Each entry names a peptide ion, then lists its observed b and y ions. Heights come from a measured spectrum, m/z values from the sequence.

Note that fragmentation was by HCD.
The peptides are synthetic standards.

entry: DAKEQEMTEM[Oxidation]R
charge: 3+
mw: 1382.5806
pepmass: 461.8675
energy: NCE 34
peakList:
  - [175.119, 300, "y1+"]
  - [187.071, 150, "b2+"]
  - [276.626, 110, "y4++"]
  - [286.637, 40, "b5++"]
  - [315.166, 60, "b3+"]
  - [322.154, 260, "y2+"]
  - [342.146, 20, "y5++"]
  - [351.159, 60, "b6++"]
  - [444.209, 180, "b4+"]
  - [451.197, 390, "y3+"]
  - [535.218, 20, "y8++"]
  - [552.245, 1000, "y4+"]
  - [572.267, 300, "b5+"]
  - [599.266, 90, "y9++"]
  - [634.784, 20, "y10++"]
  - [683.285, 350, "y5+"]
  - [701.310, 390, "b6+"]
  - [812.328, 30, "y6+"]
  - [832.351, 30, "b7+"]

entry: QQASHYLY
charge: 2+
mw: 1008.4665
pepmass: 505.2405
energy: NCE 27
peakList:
  - [182.081, 1000, "y1+"]
  - [295.165, 120, "y2+"]
  - [358.162, 60, "b6++"]
  - [414.704, 90, "b7++"]
  - [552.253, 80, "b5+"]
  - [595.287, 30, "y4+"]
  - [715.316, 60, "b6+"]
  - [753.357, 130, "y6+"]
  - [828.400, 110, "b7+"]

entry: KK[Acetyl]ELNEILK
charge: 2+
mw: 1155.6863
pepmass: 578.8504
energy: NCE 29
peakList:
  - [147.113, 640, "y1+"]
  - [260.197, 660, "y2+"]
  - [299.208, 270, "b2+"]
  - [373.281, 170, "y3+"]
  - [392.714, 260, "b6++"]
  - [428.250, 80, "b3+"]
  - [449.256, 70, "b7++"]
  - [502.324, 40, "y4+"]
  - [514.803, 230, "y8++"]
  - [541.334, 60, "b4+"]
  - [616.366, 90, "y5+"]
  - [655.377, 80, "b5+"]
  - [729.451, 250, "y6+"]
  - [784.420, 660, "b6+"]
  - [858.493, 750, "y7+"]
  - [897.504, 720, "b7+"]
  - [1010.588, 530, "b8+"]
  - [1028.599, 1000, "y8+"]

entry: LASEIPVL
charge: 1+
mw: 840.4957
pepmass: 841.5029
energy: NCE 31
peakList:
  - [185.128, 120, "b2+"]
  - [231.170, 60, "y2+"]
  - [272.160, 120, "b3+"]
  - [328.223, 1000, "y3+"]
  - [401.203, 730, "b4+"]
  - [441.307, 60, "y4+"]
  - [514.287, 110, "b5+"]
  - [611.340, 40, "b6+"]

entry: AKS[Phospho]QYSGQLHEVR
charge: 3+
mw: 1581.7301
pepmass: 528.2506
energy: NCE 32
peakList:
  - [175.119, 180, "y1+"]
  - [200.139, 620, "b2+"]
  - [270.648, 400, "y4++"]
  - [274.187, 450, "y2+"]
  - [327.190, 140, "y5++"]
  - [367.138, 20, "b3+"]
  - [391.219, 20, "y6++"]
  - [401.660, 10, "b7++"]
  - [403.230, 460, "y3+"]
  - [419.730, 120, "y7++"]
  - [463.246, 320, "y8++"]
  - [522.232, 50, "b9++"]
  - [540.289, 1000, "y4+"]
  - [544.778, 370, "y9++"]
  - [608.807, 120, "y10++"]
  - [653.373, 450, "y5+"]
  - [655.282, 20, "b11++"]
  - [658.260, 20, "b5+"]
  - [692.306, 90, "y11++"]
  - [781.432, 90, "y6+"]
  - [802.313, 10, "b7+"]
  - [838.453, 270, "y7+"]
  - [925.485, 540, "y8+"]
  - [930.372, 40, "b8+"]
  - [1043.456, 20, "b9+"]
  - [1088.548, 180, "y9+"]
  - [1216.607, 10, "y10+"]

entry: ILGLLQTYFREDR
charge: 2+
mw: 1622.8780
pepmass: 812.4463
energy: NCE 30
peakList:
  - [175.119, 1000, "y1+"]
  - [227.175, 160, "b2+"]
  - [284.197, 480, "b3+"]
  - [290.146, 720, "y2+"]
  - [397.281, 250, "b4+"]
  - [510.365, 40, "b5+"]
  - [638.424, 60, "b6+"]
  - [699.362, 270, "y11++"]
  - [755.904, 170, "y12++"]
  - [986.469, 50, "y7+"]
  - [1205.704, 50, "b10+"]
  - [1334.747, 310, "b11+"]
  - [1449.774, 620, "b12+"]

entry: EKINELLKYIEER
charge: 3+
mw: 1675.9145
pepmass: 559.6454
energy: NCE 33
peakList:
  - [175.119, 130, "y1+"]
  - [258.145, 50, "b2+"]
  - [273.648, 10, "y4++"]
  - [304.162, 250, "y2+"]
  - [355.179, 10, "y5++"]
  - [371.229, 120, "b3+"]
  - [419.227, 30, "y6++"]
  - [433.204, 460, "y3+"]
  - [532.311, 20, "y8++"]
  - [546.288, 630, "y4+"]
  - [596.832, 20, "y9++"]
  - [709.352, 1000, "y5+"]
  - [968.578, 20, "b8+"]
  - [1063.615, 10, "y8+"]
  - [1131.641, 10, "b9+"]

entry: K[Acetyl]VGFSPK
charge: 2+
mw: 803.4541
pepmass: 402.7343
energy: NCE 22
peakList:
  - [147.113, 50, "y1+"]
  - [244.166, 100, "y2+"]
  - [270.181, 220, "b2+"]
  - [327.203, 30, "b3+"]
  - [331.198, 60, "y3+"]
  - [474.271, 20, "b4+"]
  - [478.266, 30, "y4+"]
  - [535.287, 1000, "y5+"]
  - [561.303, 30, "b5+"]
  - [634.356, 190, "y6+"]

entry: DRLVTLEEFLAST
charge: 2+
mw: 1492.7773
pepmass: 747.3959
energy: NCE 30
peakList:
  - [120.066, 140, "y1+"]
  - [207.098, 360, "y2+"]
  - [272.135, 10, "b2+"]
  - [278.135, 40, "y3+"]
  - [385.219, 20, "b3+"]
  - [391.219, 30, "y4+"]
  - [414.235, 100, "b7++"]
  - [478.756, 350, "b8++"]
  - [484.288, 180, "b4+"]
  - [552.290, 210, "b9++"]
  - [585.336, 70, "b5+"]
  - [608.832, 70, "b10++"]
  - [644.351, 20, "b11++"]
  - [687.867, 20, "b12++"]
  - [698.420, 150, "b6+"]
  - [827.462, 240, "b7+"]
  - [956.505, 930, "b8+"]
  - [1103.573, 1000, "b9+"]
  - [1216.657, 430, "b10+"]
  - [1287.694, 420, "b11+"]
  - [1374.726, 10, "b12+"]